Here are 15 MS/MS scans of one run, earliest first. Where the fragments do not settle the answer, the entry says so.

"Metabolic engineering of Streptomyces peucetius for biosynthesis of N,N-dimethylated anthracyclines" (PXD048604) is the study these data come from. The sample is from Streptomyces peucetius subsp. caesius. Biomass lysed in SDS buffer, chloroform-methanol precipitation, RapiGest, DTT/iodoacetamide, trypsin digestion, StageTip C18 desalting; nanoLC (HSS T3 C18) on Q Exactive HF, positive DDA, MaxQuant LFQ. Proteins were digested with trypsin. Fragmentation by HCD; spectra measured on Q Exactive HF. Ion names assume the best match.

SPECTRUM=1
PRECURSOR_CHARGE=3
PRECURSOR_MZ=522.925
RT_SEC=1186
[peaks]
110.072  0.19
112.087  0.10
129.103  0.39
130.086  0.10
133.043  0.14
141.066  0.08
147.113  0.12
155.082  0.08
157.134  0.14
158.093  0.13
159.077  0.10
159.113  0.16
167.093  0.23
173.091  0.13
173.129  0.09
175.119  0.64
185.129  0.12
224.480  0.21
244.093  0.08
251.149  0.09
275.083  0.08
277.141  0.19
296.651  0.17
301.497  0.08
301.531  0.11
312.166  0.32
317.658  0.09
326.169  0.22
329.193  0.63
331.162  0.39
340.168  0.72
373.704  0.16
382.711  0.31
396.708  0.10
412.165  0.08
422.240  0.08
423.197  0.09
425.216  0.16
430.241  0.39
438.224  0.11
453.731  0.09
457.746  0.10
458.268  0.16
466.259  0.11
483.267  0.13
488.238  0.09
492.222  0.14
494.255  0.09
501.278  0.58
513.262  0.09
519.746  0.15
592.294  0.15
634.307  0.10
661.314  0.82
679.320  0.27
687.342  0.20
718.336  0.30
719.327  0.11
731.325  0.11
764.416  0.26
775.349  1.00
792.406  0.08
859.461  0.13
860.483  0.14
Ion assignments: y1 at 175.119, y3 at 329.193, y4 at 430.241, y5 at 501.278, y6 at 661.314, y6++ at 331.162, y7 at 718.336, y8 at 775.349, y10++ at 488.238, b3 at 438.224, b5 at 592.294, b5++ at 296.651, b6 at 679.320, b6++ at 340.168, b7 at 792.406, b7++ at 396.708, b8++ at 425.216, b9++ at 453.731, y1-NH3 at 158.093, y3-NH3 at 312.166, y5-H2O at 483.267, a1 at 167.093, a7 at 764.416, int(PG) at 155.082, int(AT) at 173.091, int(GGC[Carbamidomethyl]) at 275.083, immonium H at 110.072, immonium R-NH3 at 112.087, immonium C(cam) at 133.043
Best match: [Carbamidomethyl]-HRSPGSIGGC[Carbamidomethyl]ATPGR
Estimated probability: 70%

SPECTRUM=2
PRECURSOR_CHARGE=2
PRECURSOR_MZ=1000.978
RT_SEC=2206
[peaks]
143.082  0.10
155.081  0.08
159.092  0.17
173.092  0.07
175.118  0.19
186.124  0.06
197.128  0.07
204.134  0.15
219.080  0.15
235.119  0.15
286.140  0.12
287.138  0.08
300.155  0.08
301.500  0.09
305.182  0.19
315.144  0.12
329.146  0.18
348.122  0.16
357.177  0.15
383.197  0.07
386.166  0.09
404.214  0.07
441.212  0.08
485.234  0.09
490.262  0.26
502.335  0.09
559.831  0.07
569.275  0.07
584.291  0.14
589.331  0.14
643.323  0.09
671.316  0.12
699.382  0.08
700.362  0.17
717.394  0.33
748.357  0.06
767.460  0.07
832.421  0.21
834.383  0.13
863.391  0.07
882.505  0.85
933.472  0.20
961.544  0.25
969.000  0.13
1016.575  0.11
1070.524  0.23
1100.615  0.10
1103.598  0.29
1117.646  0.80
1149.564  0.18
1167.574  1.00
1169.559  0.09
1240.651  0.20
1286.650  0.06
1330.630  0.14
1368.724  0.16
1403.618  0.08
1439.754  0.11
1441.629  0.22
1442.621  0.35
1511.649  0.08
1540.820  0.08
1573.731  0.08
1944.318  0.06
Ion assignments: y2 at 204.134, y3 at 305.182, y5 at 490.262, y6 at 589.331, y7 at 717.394, y8 at 832.421, y9 at 933.472, y10 at 1070.524, y11 at 1167.574, y11++ at 584.291, y12 at 1330.630, y14 at 1573.731, b2 at 143.082, b4 at 357.177, b6 at 485.234, b7 at 671.316, b8 at 834.383, y2-H2O at 186.124, y7-H2O at 699.382, y7-NH3 at 700.362, y11-H2O at 1149.564, a7 at 643.323, int(PH) at 235.119, int(AVD) at 286.140, int(GQT) at 287.138, int(AGW) at 315.144, immonium W at 159.092
Best match: AAVDAGWYPHTN[Deamidated]QVGQTGK
Estimated probability: 99%

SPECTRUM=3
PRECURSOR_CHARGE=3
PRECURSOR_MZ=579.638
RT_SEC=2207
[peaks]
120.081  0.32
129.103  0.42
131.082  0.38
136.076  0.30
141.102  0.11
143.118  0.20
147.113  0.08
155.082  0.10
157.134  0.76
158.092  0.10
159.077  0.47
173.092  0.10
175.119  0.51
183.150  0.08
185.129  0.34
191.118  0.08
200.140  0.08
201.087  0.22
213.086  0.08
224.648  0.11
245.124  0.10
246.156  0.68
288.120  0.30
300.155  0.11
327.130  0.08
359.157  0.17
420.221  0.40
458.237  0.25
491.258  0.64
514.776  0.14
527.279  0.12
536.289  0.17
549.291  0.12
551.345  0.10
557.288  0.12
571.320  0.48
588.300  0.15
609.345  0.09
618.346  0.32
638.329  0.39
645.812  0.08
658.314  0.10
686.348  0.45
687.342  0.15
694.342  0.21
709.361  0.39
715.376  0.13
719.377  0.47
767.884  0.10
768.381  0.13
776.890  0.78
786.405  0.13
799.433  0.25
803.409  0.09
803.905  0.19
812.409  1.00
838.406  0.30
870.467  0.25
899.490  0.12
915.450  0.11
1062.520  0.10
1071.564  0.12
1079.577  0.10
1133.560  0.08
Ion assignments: none made
Best match: no peptide assigned

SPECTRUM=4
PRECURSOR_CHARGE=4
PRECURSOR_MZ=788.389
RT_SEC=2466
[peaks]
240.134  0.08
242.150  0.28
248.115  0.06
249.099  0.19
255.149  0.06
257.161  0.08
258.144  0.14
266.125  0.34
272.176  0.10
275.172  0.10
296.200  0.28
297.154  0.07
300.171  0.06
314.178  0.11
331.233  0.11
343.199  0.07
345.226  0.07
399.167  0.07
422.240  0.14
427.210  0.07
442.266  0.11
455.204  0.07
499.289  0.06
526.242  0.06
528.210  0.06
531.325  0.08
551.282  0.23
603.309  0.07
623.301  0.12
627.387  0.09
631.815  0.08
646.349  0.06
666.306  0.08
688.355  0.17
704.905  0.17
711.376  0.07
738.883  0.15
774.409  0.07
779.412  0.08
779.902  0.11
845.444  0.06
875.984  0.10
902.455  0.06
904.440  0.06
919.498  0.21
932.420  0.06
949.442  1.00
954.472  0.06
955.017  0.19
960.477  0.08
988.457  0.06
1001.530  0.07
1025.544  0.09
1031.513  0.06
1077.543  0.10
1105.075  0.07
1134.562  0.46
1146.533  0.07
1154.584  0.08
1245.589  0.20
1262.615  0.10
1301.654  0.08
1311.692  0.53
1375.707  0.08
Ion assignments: y4 at 531.325, y5 at 646.349, y6 at 774.409, y7 at 845.444, y8 at 960.477, y9 at 1031.513, y10 at 1146.533, y11 at 1245.589, y11++ at 623.301, y17++ at 904.440, b2 at 300.171, y4-H2O++ at 257.161, a2 at 272.176
Best match: WLAKN[Deamidated]GEGVHHIAFGTADVDADAQDIRDK
Estimated probability: 90%

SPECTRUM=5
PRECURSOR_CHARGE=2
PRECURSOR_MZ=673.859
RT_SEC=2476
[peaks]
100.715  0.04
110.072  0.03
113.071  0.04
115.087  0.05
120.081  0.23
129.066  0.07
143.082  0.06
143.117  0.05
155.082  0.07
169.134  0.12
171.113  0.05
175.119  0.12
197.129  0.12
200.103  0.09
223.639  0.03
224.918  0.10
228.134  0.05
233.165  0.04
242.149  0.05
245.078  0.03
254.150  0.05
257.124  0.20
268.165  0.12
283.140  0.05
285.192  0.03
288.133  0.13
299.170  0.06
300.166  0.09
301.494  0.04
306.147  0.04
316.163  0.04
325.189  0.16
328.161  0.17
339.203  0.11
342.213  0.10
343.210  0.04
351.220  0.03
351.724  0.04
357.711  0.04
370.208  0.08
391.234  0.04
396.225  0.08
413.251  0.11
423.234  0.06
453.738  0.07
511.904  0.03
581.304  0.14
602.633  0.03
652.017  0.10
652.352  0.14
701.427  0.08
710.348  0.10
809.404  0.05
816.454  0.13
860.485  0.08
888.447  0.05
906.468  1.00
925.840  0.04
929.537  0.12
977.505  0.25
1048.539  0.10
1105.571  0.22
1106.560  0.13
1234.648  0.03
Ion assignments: y1 at 175.119, y5 at 581.304, y6 at 710.348, y8 at 906.468, y8++ at 453.738, y9 at 977.505, y10 at 1048.539, y11 at 1105.571, b2 at 129.066, b3 at 242.149, b4 at 299.170, b5 at 370.208, y3-NH3 at 316.163, y8-H2O at 888.447, b6-H2O at 423.234, a5 at 342.213, int(AA-CO) at 115.087, int(AA) at 143.082, int(GI-CO) at 143.117, int(PV-CO) at 169.134, int(GI) at 171.113, int(PV) at 197.129, int(GAA) at 200.103, int(GIG) at 228.134, int(APV) at 268.165, int(FAS-H2O) at 288.133, int(FAS) at 306.147, int(AAPV) at 339.203, immonium F at 120.081
Best match: AGIGAAPVETFASR
Estimated probability: 99%

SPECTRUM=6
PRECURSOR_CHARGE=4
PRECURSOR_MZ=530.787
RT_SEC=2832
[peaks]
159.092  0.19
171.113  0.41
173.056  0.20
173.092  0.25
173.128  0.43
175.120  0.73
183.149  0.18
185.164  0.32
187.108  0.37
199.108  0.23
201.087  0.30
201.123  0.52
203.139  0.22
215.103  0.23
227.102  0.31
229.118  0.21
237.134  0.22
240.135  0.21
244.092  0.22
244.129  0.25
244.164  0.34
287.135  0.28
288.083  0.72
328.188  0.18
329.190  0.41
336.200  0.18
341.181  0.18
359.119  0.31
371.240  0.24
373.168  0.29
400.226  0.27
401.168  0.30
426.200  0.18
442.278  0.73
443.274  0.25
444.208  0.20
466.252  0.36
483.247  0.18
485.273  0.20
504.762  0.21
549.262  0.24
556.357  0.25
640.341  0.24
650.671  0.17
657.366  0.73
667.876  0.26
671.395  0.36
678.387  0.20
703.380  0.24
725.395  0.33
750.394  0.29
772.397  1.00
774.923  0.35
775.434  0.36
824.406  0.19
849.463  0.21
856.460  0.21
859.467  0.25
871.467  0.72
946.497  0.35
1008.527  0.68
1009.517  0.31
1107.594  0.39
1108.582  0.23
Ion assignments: y1 at 175.120, y4 at 442.278, y6 at 657.366, y6++ at 329.190, y7 at 772.397, y8 at 871.467, y9 at 1008.527, y9++ at 504.762, y10 at 1107.594, y12++ at 667.876, y13++ at 725.395, y14++ at 774.923, y17++ at 946.497, b2 at 171.113, y6-NH3 at 640.341, int(AGD) at 244.092, int(GDD) at 288.083, int(DLV) at 328.188, int(AGDD) at 359.119, int(GDDL) at 401.168
Best match: VAGDDLVDKVVHVDQSPIGR as its M+1 isotope
Estimated probability: 99%

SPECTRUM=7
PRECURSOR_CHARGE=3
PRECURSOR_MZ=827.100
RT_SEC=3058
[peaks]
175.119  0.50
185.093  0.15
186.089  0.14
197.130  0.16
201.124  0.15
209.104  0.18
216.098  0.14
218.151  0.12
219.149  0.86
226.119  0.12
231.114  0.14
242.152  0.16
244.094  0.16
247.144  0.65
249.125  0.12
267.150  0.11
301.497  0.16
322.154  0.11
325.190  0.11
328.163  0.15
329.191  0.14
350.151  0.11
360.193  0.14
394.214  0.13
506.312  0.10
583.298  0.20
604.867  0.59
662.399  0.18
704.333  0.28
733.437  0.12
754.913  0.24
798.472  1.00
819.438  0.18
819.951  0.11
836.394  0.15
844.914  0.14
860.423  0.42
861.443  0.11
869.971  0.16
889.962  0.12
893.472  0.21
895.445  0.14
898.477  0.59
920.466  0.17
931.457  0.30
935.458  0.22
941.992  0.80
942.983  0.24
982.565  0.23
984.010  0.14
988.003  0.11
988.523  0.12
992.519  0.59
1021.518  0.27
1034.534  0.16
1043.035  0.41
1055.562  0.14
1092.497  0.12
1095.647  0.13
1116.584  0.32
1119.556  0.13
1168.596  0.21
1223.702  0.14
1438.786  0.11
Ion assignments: y1 at 175.119, y11++ at 604.867, y14++ at 754.913, y15++ at 819.438, y16++ at 869.971, y17++ at 898.477, y18++ at 941.992, y19++ at 992.519, y20++ at 1043.035, y21++ at 1116.584, b2 at 247.144, b3 at 394.214, y16-NH3++ at 861.443, y17-NH3++ at 889.962, y19-NH3++ at 984.010, y20-NH3++ at 1034.534, a2 at 219.149, int(AN) at 186.089, int(FT-H2O) at 231.114, int(FT) at 249.125
Best match: VFFTTSGTEANDTALLLATGHRR as its M+1 isotope
Estimated probability: 90%

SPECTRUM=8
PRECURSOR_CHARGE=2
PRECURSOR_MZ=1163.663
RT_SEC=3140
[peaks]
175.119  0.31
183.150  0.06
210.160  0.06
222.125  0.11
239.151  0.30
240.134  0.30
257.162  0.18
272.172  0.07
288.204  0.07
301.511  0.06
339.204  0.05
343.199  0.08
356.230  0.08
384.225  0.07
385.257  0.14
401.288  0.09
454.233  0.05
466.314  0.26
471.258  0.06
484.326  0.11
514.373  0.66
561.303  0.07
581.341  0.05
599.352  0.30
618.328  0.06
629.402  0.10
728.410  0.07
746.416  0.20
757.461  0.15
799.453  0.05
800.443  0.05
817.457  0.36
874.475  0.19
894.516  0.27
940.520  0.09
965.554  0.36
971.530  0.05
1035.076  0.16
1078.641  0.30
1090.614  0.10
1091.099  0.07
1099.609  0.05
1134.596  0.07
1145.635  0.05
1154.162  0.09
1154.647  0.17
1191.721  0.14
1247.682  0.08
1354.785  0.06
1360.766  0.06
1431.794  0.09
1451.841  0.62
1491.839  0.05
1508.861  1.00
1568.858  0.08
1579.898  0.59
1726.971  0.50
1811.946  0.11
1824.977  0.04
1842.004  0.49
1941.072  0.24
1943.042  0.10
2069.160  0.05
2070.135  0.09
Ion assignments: y1 at 175.119, y2 at 288.204, y3 at 401.288, y4 at 514.373, y5 at 629.402, y6 at 757.461, y7 at 894.516, y8 at 965.554, y9 at 1078.641, y10 at 1191.721, y11 at 1354.785, y12 at 1451.841, y13 at 1508.861, y14 at 1579.898, y15 at 1726.971, y16 at 1842.004, y17 at 1941.072, y18 at 2069.160, y18++ at 1035.076, b2 at 257.162, b3 at 385.257, b4 at 484.326, b5 at 599.352, b6 at 746.416, b7 at 817.457, b8 at 874.475, b9 at 971.530, b10 at 1134.596, b11 at 1247.682, b12 at 1360.766, b13 at 1431.794, b14 at 1568.858, b16 at 1811.946, y13-NH3 at 1491.839, y16-NH3 at 1824.977, b2-H2O at 239.151, b2-NH3 at 240.134, b4-H2O at 466.314, b5-H2O at 581.341, b6-H2O at 728.410, b7-H2O at 799.453, precursor-H2O++ at 1154.162, precursor-NH3++ at 1154.647, int(KVD) at 343.199, int(QKV) at 356.230, int(QKVD) at 471.258
Best match: KQKVDFAGPYLLAHQDLLIR as its M+1 isotope
Estimated probability: 99%

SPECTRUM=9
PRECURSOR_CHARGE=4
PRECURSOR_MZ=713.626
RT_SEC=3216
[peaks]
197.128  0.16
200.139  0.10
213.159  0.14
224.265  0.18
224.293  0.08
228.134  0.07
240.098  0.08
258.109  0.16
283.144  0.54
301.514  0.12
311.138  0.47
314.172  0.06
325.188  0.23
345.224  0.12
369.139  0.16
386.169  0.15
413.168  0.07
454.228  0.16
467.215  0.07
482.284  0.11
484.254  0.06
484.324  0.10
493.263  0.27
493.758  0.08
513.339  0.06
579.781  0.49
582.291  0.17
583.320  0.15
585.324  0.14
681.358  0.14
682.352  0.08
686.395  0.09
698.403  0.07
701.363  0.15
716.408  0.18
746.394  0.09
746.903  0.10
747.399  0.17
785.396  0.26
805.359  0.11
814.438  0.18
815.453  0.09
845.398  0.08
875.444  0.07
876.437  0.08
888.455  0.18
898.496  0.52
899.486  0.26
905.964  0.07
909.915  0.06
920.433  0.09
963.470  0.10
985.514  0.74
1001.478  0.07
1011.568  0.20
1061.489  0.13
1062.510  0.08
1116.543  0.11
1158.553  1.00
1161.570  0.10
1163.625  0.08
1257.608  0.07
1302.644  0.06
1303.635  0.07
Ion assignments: y3 at 345.224, y4 at 482.284, y5 at 583.320, y6 at 746.394, y7 at 875.444, y9 at 1061.489, y10 at 1158.553, y10++ at 579.781, y11 at 1257.608, b5 at 585.324, b7 at 785.396, b8 at 898.496, b9 at 1011.568, y23-NH3++ at 1302.644, b4-H2O at 454.228, int(LEA) at 314.172, int(PVQ) at 325.188, int(QEQ) at 386.169, int(PGEE) at 413.168, int(PVQEQ) at 582.291, int(PVQEQV) at 681.358, y6 M+1 at 747.399
Best match: LDDKLEAILPVQEQVPGEEYTHGLR as its M+2 isotope
Estimated probability: 98%

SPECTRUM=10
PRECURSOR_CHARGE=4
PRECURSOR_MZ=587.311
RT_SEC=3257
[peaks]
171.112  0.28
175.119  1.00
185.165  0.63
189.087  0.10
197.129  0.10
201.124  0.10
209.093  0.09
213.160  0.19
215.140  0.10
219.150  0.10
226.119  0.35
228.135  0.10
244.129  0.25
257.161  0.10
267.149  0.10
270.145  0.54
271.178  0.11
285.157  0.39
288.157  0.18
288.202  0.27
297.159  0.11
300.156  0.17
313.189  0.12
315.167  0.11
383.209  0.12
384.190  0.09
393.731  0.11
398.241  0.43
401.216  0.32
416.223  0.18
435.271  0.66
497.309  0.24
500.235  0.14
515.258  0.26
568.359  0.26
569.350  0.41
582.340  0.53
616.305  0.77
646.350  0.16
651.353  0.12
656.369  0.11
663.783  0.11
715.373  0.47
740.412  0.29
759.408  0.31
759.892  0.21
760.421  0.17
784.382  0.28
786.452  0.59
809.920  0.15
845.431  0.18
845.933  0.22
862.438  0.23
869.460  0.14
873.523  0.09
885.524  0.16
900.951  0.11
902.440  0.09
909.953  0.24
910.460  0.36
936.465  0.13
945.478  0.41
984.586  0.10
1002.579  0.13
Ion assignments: y1 at 175.119, y2 at 288.202, y3 at 435.271, y4 at 582.340, y6 at 740.412, y7 at 869.460, y10++ at 651.353, y13++ at 809.920, y14++ at 845.431, y15++ at 909.953, y16++ at 945.478, b2 at 213.160, b6 at 656.369, y2-NH3 at 271.178, y15-H2O++ at 900.951, y16-H2O++ at 936.465, a2 at 185.165, int(IEG) at 300.156, int(DKA) at 315.167, y14++ M+1 at 845.933, y15++ M+1 at 910.460
Best match: VLDKAEATSERYIEGTFFLR as its M+1 isotope
Estimated probability: 99%

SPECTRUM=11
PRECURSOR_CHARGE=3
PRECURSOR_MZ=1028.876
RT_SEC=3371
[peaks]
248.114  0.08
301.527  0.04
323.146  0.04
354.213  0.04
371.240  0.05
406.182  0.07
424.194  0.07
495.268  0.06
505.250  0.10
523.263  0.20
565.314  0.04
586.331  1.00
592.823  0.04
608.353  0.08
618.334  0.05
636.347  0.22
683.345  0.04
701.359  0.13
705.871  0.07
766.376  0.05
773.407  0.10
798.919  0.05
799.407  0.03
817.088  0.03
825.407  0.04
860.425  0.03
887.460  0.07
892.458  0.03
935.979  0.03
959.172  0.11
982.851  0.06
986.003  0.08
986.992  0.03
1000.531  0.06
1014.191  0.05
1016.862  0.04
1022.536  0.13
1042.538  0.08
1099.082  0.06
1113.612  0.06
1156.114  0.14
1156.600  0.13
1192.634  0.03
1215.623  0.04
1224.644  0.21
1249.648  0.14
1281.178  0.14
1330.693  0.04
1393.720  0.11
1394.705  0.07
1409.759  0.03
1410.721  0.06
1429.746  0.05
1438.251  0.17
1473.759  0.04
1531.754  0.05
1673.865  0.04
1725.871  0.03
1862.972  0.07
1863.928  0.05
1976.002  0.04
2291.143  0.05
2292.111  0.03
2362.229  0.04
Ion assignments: y3 at 371.240, y6 at 586.331, y7 at 701.359, y11++ at 592.823, y13 at 1410.721, y13++ at 705.871, y15++ at 798.919, y18++ at 986.003, y19++ at 1042.538, y20++ at 1099.082, y21++ at 1156.114, y22++ at 1224.644, y23++ at 1281.178, y24++ at 1330.693, y26++ at 1409.759, y27++ at 1438.251, y27+++ at 959.172, y28++ at 1473.759, y28+++ at 982.851, b4 at 323.146, b5 at 424.194, b6 at 523.263, b7 at 636.347, b8 at 773.407, b9 at 887.460, b10 at 1000.531, b11 at 1113.612, b16 at 1673.865, b23++ at 1249.648, y3-NH3 at 354.213, y7-H2O at 683.345, y13-NH3 at 1393.720, y22-H2O++ at 1215.623, y27-NH3++ at 1429.746, b3-H2O at 248.114, b5-H2O at 406.182, b6-H2O at 505.250, b7-H2O at 618.334, a6 at 495.268, a7 at 608.353, precursor-H2O+++ at 1022.536
Best match: HAGGTVIHNLITSWSVPEVVREN[Deamidated]GGTPVR as its M+1 isotope
Estimated probability: 90%

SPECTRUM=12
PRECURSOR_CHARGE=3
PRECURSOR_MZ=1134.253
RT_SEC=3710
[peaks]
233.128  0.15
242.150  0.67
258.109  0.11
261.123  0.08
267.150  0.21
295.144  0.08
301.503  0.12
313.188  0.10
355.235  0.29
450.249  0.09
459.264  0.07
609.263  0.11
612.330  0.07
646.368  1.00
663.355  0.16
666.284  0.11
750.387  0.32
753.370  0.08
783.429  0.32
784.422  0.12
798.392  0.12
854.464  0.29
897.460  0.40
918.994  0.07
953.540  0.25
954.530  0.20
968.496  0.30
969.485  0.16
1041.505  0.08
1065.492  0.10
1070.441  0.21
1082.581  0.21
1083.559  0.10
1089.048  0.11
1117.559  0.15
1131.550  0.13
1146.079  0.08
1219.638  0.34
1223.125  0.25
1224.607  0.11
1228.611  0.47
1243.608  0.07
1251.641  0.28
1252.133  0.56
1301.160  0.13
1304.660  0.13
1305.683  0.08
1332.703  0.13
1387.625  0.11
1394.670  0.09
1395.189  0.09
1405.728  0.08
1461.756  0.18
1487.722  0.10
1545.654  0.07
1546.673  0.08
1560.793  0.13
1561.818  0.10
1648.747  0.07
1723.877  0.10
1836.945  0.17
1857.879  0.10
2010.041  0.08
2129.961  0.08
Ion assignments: y3 at 450.249, y5 at 646.368, y6 at 783.429, y7 at 854.464, y8 at 953.540, y9 at 1082.581, y10 at 1219.638, y11 at 1332.703, y12 at 1461.756, y14 at 1723.877, y15 at 1836.945, y15++ at 918.994, y19++ at 1089.048, y20++ at 1117.559, y21++ at 1146.079, y23++ at 1223.125, y24++ at 1251.641, y25++ at 1301.160, b2 at 242.150, b3 at 355.235, b6 at 612.330, b8 at 798.392, b9 at 897.460, int(AGE) at 258.109, int(QLA) at 313.188, y24++ M+1 at 1252.133
Best match: IQLAGEGEVGPGGGPAGDLYVEIHEVAHPVFQR as its M+2 isotope
Estimated probability: 99%

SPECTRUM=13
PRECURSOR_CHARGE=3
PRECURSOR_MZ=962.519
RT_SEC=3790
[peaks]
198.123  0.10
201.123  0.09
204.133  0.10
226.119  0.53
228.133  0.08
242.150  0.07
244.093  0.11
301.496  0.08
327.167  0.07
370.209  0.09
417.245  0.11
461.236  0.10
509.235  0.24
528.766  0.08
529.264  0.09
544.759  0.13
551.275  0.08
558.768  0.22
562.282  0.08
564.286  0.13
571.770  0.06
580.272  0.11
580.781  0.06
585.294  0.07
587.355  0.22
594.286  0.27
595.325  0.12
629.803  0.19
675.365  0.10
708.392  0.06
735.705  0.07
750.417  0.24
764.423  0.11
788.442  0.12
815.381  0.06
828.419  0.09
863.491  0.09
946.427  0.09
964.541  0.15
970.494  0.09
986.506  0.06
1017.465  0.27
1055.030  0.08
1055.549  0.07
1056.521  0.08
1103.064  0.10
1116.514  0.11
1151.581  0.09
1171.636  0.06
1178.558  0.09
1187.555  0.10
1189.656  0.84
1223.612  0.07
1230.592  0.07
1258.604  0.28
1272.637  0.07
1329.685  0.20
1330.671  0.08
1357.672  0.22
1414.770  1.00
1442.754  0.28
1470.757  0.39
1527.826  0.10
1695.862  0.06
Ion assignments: y2 at 204.133, y5 at 417.245, y7 at 587.355, y8 at 750.417, y9 at 863.491, y10 at 964.541, y12 at 1189.656, y12++ at 595.325, y14 at 1414.770, y15 at 1527.826, y15++ at 764.423, b8 at 815.381, b9 at 946.427, b10 at 1017.465, b10++ at 509.235, b11 at 1116.514, b11++ at 558.768, b12 at 1187.555, b12++ at 594.286, b13 at 1258.604, b13++ at 629.803, b14 at 1357.672, b15 at 1470.757, b17 at 1695.862, y12-H2O at 1171.636, precursor++ at 1442.754, int(PQ-CO) at 198.123, int(PQ) at 226.119, int(LGG) at 228.133, int(QL) at 242.150, int(DQ) at 244.093, int(PQT) at 327.167
Best match: MRDQLGGGMAVAAVLPQPQTLYGLGGVGK as its M+1 isotope
Estimated probability: 99%

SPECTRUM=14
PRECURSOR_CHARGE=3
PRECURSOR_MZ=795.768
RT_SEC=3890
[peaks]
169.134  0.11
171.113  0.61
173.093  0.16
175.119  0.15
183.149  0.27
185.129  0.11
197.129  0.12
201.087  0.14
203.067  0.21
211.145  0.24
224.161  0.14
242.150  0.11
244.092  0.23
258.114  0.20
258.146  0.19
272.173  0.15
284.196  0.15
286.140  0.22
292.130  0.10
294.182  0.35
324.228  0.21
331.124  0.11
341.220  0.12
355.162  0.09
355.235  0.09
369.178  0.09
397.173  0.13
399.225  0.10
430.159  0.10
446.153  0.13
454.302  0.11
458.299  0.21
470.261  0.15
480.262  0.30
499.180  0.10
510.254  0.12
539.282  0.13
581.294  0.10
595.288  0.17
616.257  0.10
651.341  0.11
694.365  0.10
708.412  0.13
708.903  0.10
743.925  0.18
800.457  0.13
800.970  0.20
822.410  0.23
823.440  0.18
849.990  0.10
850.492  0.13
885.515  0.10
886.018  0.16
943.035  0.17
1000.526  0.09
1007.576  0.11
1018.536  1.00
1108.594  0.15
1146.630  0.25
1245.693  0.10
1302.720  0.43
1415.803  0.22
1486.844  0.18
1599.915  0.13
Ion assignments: y2 at 294.182, y3 at 480.262, y4 at 595.288, y5 at 694.365, y7 at 822.410, y9 at 1018.536, y10 at 1146.630, y11 at 1245.693, y12 at 1302.720, y13 at 1415.803, y13++ at 708.412, y14 at 1486.844, y14++ at 743.925, y15 at 1599.915, y15++ at 800.457, y16++ at 849.990, y17++ at 885.515, y18++ at 943.035, b2 at 171.113, b3 at 258.146, b6 at 616.257, y9-H2O at 1000.526, b4-H2O at 355.162, int(PV-CO) at 169.134, int(LA) at 185.129, int(PV) at 197.129, int(SD) at 203.067, int(ALG) at 242.150, int(DQ) at 244.092, int(AVL) at 284.196, int(DAV) at 286.140, int(SDQ) at 331.124, int(ALGV) at 341.220, int(AVLA) at 355.235, int(DAVL) at 399.225, int(DQDA) at 430.159, int(SDQD) at 446.153, int(PVGAVD) at 539.282, y16++ M+1 at 850.492, y17++ M+1 at 886.018
Best match: GLSDQDAVLALGVKPVGAVDWFK
Estimated probability: 99%

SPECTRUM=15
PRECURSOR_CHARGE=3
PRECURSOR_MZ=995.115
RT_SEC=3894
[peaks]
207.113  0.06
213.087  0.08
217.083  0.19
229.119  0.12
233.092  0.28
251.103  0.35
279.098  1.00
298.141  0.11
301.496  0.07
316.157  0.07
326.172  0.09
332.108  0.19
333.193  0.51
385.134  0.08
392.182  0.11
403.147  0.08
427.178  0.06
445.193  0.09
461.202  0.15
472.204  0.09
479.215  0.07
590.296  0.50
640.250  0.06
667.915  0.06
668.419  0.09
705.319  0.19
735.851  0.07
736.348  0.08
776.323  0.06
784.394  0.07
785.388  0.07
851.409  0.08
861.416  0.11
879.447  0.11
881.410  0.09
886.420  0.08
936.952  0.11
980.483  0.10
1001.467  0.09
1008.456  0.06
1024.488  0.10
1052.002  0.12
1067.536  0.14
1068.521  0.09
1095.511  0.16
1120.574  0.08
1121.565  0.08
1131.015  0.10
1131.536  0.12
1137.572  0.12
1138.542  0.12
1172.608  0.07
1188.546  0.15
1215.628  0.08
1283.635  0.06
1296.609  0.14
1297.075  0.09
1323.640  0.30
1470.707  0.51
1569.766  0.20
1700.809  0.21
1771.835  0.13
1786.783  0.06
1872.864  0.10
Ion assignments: y2 at 333.193, y5 at 590.296, y6 at 705.319, y7 at 861.416, y8 at 1024.488, y9 at 1137.572, y11 at 1323.640, y12 at 1470.707, y12++ at 735.851, y13 at 1569.766, y13++ at 785.388, y14 at 1700.809, y15 at 1771.835, y15++ at 886.420, y16 at 1872.864, y16++ at 936.952, y17++ at 1001.467, y18++ at 1052.002, y19++ at 1095.511, y20++ at 1131.015, y21++ at 1188.546, b2 at 279.098, b3 at 392.182, b4 at 479.215, b4-H2O at 461.202, b7-H2O at 776.323, a2 at 251.103, int(SE) at 217.083, int(DL) at 229.119, int(SED) at 332.108, int(SEDA) at 403.147, int(DLSE) at 445.193, y12++ M+1 at 736.348
Best match: YDLSEDASTETAMVFGELYRN[Deamidated]GAEWK
Estimated probability: 95%